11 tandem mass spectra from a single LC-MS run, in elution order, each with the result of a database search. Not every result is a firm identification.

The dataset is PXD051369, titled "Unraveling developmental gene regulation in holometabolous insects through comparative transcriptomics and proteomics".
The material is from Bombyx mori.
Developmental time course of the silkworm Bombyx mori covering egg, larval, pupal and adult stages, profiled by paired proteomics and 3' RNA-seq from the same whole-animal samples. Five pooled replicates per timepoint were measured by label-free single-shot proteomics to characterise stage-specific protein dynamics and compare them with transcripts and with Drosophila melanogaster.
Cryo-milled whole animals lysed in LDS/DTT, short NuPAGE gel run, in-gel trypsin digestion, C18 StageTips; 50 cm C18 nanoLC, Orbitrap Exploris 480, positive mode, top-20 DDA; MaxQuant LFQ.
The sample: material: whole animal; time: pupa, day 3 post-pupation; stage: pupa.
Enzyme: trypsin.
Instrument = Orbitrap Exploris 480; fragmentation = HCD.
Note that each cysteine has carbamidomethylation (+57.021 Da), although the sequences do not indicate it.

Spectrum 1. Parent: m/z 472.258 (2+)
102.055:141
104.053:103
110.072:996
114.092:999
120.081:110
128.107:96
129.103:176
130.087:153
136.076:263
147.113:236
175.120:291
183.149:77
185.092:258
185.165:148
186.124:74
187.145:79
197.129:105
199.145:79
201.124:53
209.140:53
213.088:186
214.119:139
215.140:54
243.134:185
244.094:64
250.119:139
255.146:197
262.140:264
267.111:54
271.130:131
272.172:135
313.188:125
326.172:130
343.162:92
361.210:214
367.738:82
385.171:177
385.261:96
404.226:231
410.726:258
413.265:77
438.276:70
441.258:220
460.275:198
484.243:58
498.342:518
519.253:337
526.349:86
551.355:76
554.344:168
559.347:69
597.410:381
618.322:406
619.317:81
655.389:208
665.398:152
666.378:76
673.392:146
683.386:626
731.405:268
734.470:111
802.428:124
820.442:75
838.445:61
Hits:
  (+42.01)-VENVVVDK, probability 90%
Intensity explained: 29%
Precursor neutral mass: 942.501 Da
Order not shown by the fragments: none
Labelled peaks: 147.113 [y1] | 262.140 [y2] | 361.210 [y3] | 460.275 [y4] | 559.347 [y5] | 673.392 [y6] | 802.428 [y7] | 271.130 [b2] | 385.171 [b3] | 484.243 [b4] | 129.103 [y1-H2O] | 130.087 [y1-NH3] | 114.092 [a1] | 243.134 [a2] | 313.188 [internal NVV] | 343.162 [internal ENV] | 102.055 [Imm-E]

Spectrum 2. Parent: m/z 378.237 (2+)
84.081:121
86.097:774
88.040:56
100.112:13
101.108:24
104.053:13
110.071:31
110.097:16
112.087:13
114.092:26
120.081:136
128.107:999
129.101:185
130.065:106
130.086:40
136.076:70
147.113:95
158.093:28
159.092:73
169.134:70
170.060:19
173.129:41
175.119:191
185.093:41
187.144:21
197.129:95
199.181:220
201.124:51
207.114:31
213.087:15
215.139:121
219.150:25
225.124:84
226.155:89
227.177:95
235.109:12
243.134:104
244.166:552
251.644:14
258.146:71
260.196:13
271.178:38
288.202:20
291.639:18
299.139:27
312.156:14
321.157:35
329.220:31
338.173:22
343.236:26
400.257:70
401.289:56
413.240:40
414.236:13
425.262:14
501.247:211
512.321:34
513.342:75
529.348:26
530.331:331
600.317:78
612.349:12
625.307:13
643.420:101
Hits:
  (+42.01)-LSIGVPK, probability 85%
  none of these, probability 15%
Intensity explained: 61%
Precursor neutral mass: 754.459 Da
Order not shown by the fragments: L1-S2
Labelled peaks: 147.113 [y1] | 244.166 [y2] | 343.236 [y3] | 400.257 [y4] | 513.342 [y5] | 243.134 [b2] | 413.240 [b4] | 129.101 [y1-H2O] | 130.086 [y1-NH3] | 226.155 [y2-H2O] | 225.124 [b2-H2O] | 128.107 [a1] | 215.139 [a2] | 169.134 [internal VP-CO] | 173.129 [internal SI-CO] | 197.129 [internal VP] | 201.124 [internal SI] | 258.146 [internal SIG] | 84.081 [Imm-K-NH3] | 86.097 [Imm-L/I] | 101.108 [Imm-K]

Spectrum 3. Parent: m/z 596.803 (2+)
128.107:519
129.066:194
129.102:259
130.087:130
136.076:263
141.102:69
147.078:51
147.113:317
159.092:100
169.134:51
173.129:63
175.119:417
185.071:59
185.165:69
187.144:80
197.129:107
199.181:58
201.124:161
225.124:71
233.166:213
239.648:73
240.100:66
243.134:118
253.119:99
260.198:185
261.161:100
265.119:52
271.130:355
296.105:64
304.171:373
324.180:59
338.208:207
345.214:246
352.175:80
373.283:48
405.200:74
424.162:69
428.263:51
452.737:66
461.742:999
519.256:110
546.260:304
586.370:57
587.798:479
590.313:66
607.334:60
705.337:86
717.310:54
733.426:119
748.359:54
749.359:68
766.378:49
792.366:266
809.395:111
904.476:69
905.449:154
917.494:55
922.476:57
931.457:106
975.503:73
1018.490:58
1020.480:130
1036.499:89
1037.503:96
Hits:
  (+42.01)-LDISDEFRR, probability 85%
  none of these, probability 15%
Intensity explained: 52%
Precursor neutral mass: 1191.591 Da
Order not shown by the fragments: S4-D5, E6-R8
Labelled peaks: 175.119 [y1] | 607.334 [y4] | 304.171 [y4^2] | 809.395 [y6] | 405.200 [y6^2] | 922.476 [y7] | 461.742 [y7^2] | 1037.503 [y8] | 519.256 [y8^2] | 271.130 [b2] | 1018.490 [b8] | 705.337 [y5-NH3] | 792.366 [y6-NH3] | 905.449 [y7-NH3] | 452.737 [y7-H2O^2] | 1020.480 [y8-NH3] | 253.119 [b2-H2O] | 128.107 [a1] | 243.134 [a2] | 587.798 [precursor-H2O^2] | 173.129 [internal IS-CO] | 201.124 [internal IS]

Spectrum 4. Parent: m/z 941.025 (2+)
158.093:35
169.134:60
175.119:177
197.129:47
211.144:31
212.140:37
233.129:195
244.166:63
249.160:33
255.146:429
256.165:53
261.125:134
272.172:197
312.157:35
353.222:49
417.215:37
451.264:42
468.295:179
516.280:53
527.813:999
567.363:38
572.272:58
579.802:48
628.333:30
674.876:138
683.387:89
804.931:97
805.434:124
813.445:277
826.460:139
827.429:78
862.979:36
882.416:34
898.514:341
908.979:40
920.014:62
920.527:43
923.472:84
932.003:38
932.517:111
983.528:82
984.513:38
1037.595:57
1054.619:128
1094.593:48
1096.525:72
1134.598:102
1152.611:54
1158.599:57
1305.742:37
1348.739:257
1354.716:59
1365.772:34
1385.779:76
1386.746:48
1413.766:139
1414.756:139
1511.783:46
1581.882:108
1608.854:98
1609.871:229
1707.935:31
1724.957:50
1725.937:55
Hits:
  VGVPYPVDRPYAVPVPR, probability 99%
Intensity explained: 80%
Precursor neutral mass: 1880.035 Da
Order not shown by the fragments: V1-G2, P6-D8, P10-A12, P14-V15
Labelled peaks: 175.119 [y1] | 272.172 [y2] | 468.295 [y4] | 567.363 [y5] | 898.514 [y8] | 1054.619 [y9] | 527.813 [y9^2] | 1365.772 [y12] | 683.387 [y12^2] | 813.445 [y14^2] | 1724.957 [y15] | 862.979 [y15^2] | 256.165 [b3] | 353.222 [b4] | 516.280 [b5] | 827.429 [b8] | 983.528 [b9] | 1413.766 [b13] | 1609.871 [b15] | 805.434 [b15^2] | 158.093 [y1-NH3] | 255.146 [y2-NH3] | 451.264 [y4-NH3] | 1037.595 [y9-NH3] | 1152.611 [y10-NH3] | 1348.739 [y12-NH3] | 674.876 [y12-NH3^2] | 1511.783 [y13-NH3] | 1608.854 [y14-NH3] | 804.931 [y14-NH3^2] | 1707.935 [y15-NH3] | 1581.882 [a15] | 932.003 [precursor-H2O^2] | 932.517 [precursor-NH3^2] | 169.134 [internal VP-CO] | 197.129 [internal VP] | 233.129 [internal PY-CO] | 261.125 [internal PY] | 312.157 [internal PVD] | 417.215 [internal GVPY] | 572.272 [internal PYPVD]

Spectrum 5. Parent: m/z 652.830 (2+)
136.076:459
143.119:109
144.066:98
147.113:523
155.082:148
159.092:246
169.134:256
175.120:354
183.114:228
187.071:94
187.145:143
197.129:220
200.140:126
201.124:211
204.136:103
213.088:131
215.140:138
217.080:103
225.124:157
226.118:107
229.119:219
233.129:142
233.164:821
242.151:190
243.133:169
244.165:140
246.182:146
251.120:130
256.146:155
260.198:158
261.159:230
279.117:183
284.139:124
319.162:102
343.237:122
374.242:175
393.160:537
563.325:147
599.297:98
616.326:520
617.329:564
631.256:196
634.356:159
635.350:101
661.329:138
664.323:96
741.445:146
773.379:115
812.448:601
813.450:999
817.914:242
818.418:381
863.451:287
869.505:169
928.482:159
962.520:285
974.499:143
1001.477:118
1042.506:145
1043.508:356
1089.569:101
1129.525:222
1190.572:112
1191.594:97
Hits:
  FLDDPVPVGGMR isolated at M+2, probability 55%
  none of these, probability 45%
Precursor neutral mass: 1303.645 Da (M+2 peak)
Labelled peaks: 175.120 [y1] | 616.326 [y6] | 812.448 [y8] | 1042.506 [y10] | 261.159 [b2] | 599.297 [y6-NH3] | 233.164 [a2] | 617.329 [y6 13C] | 813.450 [y8 13C] | 1043.508 [y10 13C]

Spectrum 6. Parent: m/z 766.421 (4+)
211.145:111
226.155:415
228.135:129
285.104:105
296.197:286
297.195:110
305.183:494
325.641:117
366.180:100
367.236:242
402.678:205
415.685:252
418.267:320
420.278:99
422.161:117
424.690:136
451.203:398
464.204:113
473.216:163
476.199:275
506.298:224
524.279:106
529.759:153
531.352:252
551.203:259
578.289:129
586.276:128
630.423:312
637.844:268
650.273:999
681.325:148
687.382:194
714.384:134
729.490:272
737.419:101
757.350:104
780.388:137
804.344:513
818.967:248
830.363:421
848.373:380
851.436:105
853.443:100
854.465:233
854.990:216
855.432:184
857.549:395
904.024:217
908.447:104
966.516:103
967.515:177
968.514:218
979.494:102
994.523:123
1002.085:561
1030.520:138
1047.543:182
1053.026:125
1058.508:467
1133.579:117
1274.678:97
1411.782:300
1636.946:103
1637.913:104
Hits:
  M(+15.99)HHEVPTPLPVVAPKPDNEVQVVIITGK isolated at M+2, probability 85%
  MH(+15.99)HEVPTPLPVVAPKPDNEVQVVIITGK isolated at M+2, probability 10%
The fragments leave the site open.
Intensity explained: 67%
Precursor neutral mass: 3061.655 Da (M+2 peak)
Order not shown by the fragments: M1-H2, P6-T7, V12-A13, P14-K15, P16-E19, T26-K28
Labelled peaks under the best match: 305.183 [y3] | 418.267 [y4] | 531.352 [y5] | 630.423 [y6] | 729.490 [y7] | 857.549 [y8] | 1411.782 [y13] | 1636.946 [y15] | 818.967 [y15^2] | 904.024 [y17^2] | 1002.085 [y19^2] | 285.104 [b2] | 422.161 [b3] | 551.203 [b4] | 650.273 [b5] | 325.641 [b5^2] | 848.373 [b7] | 424.690 [b7^2] | 473.216 [b8^2] | 1058.508 [b9] | 529.759 [b9^2] | 578.289 [b10^2] | 1053.026 [b19^2] | 420.278 [y8-H2O^2] | 586.276 [b5-CH4SO] | 830.363 [b7-H2O] | 415.685 [b7-H2O^2] | 979.494 [b18-H2O^2] | 1030.520 [a9] | 211.145 [internal PL] | 226.155 [internal PK] | 228.135 [internal VQ] | 296.197 [internal PVV] | 297.195 [internal APK] | 366.180 [internal HEV] | 367.236 [internal PVVA] | 506.298 [internal PTPLP] | 681.325 [internal PKPDNE]

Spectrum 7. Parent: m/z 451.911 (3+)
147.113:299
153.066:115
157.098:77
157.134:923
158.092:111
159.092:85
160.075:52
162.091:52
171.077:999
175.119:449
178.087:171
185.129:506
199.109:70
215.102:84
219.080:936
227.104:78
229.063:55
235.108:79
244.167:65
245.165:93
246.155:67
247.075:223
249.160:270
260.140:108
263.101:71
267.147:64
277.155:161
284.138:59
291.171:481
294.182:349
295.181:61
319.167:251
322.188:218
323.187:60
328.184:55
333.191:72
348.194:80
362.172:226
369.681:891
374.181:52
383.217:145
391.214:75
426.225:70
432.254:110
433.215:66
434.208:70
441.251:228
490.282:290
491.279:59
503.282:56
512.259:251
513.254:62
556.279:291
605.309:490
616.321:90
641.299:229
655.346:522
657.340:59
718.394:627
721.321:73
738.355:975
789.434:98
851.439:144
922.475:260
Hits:
  (+42.01)-IYIALPEEHAR, probability 80%
  none of these, probability 20%
Precursor neutral mass: 1352.711 Da
Labelled peaks: 175.119 [y1] | 246.155 [y2] | 383.217 [y3] | 512.259 [y4] | 641.299 [y5] | 738.355 [y6] | 369.681 [y6^2] | 851.439 [y7] | 426.225 [y7^2] | 922.475 [y8] | 319.167 [b2] | 432.254 [b3] | 503.282 [b4] | 158.092 [y1-NH3] | 721.321 [y6-NH3] | 291.171 [a2] | 348.194 [internal YIA]

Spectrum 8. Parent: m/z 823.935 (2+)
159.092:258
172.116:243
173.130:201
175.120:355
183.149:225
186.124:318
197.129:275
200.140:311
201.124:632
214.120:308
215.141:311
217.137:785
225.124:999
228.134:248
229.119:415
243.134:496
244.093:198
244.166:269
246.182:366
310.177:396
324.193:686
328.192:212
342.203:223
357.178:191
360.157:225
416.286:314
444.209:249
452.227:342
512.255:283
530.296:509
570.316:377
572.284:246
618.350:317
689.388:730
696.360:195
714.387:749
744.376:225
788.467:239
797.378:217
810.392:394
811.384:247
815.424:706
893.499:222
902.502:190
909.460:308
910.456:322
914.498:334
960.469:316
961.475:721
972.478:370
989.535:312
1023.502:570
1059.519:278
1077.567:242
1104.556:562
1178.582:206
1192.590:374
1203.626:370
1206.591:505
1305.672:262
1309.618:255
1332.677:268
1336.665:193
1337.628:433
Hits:
  (+42.01)-VTVLDYVTPSPQGTK, probability 85%
  none of these, probability 15%
Intensity explained: 27%
Precursor neutral mass: 1645.855 Da
Order not shown by the fragments: V1-T2, P9-S10, P11-K15
Labelled peaks: 530.296 [y5] | 714.387 [y7] | 815.424 [y8] | 914.498 [y9] | 1077.567 [y10] | 1192.590 [y11] | 1305.672 [y12] | 243.134 [b2] | 342.203 [b3] | 570.316 [b5] | 225.124 [b2-H2O] | 324.193 [b3-H2O] | 215.141 [a2]

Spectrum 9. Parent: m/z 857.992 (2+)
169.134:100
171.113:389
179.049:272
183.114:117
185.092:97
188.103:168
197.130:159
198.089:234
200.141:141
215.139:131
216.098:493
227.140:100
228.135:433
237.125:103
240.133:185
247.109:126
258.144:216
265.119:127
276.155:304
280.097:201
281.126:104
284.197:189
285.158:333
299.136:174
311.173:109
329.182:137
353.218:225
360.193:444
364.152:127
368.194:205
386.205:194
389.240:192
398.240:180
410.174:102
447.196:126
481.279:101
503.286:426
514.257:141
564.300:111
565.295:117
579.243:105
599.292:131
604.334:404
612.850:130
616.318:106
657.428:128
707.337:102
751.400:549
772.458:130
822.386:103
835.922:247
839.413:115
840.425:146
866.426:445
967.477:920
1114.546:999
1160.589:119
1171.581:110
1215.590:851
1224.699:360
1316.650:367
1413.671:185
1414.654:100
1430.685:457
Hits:
  ITYLPVQQN(+0.98)GIINLK, probability 70%
  none of these, probability 30%
Precursor neutral mass: 1713.969 Da
Labelled peaks: 657.428 [y6] | 772.458 [y7] | 1224.699 [y11] | 612.850 [y11^2] | 215.139 [b2] | 604.334 [y11-NH3^2] | 197.130 [b2-H2O] | 360.193 [b3-H2O]

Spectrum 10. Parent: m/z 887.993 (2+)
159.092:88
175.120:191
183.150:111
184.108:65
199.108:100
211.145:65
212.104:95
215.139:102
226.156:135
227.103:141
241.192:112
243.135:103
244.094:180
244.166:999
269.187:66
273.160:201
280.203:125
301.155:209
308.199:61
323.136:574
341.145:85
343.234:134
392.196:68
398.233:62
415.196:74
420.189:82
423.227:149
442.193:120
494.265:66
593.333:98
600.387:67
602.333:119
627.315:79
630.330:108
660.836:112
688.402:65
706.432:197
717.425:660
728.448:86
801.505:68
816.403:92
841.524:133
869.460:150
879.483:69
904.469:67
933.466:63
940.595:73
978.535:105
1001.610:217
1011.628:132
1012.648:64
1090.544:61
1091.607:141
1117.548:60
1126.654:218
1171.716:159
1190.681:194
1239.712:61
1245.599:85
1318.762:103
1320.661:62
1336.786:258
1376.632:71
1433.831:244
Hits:
  EPNPPIDAVIQSGIVPK isolated at M+1, probability 99%
Intensity explained: 56%
Precursor neutral mass: 1773.971 Da (M+1 peak)
Order not shown by the fragments: E1-P2, I10-I14, P16-K17
Labelled peaks: 244.166 [y2] | 343.234 [y3] | 841.524 [y8] | 940.595 [y9] | 1011.628 [y10] | 1126.654 [y11] | 1239.712 [y12] | 1336.786 [y13] | 1433.831 [y14] | 717.425 [y14^2] | 227.103 [b2] | 341.145 [b3] | 933.466 [b9] | 226.156 [y2-H2O] | 1318.762 [y13-H2O] | 323.136 [b3-H2O] | 420.189 [b4-H2O] | 630.330 [b6-H2O] | 816.403 [b8-H2O] | 199.108 [a2] | 183.150 [internal PI-CO] | 184.108 [internal PN-CO] | 211.145 [internal PI] | 212.104 [internal PN] | 308.199 [internal PPI] | 423.227 [internal PPID] | 494.265 [internal PPIDA] | 593.333 [internal PPIDAV]

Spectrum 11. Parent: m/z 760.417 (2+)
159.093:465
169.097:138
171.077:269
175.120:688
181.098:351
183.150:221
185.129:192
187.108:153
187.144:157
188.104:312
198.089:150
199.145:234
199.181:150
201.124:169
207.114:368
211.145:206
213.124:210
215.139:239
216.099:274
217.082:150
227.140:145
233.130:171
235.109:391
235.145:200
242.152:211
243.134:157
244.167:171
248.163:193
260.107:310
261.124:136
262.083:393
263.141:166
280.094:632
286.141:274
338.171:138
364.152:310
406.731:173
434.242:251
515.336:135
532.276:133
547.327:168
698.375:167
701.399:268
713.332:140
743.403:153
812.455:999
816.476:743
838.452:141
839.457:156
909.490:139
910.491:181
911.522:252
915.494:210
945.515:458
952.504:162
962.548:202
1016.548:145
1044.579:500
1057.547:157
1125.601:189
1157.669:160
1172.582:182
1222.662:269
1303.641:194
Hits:
  (+42.01)-ALAPYFQLTQAVR, probability 35%
  none of these, probability 65%
Precursor neutral mass: 1518.819 Da
Labelled peaks: 175.120 [y1] | 962.548 [y8] | 1125.601 [y9] | 1222.662 [y10] | 227.140 [b2] | 945.515 [y8-NH3] | 199.145 [a2]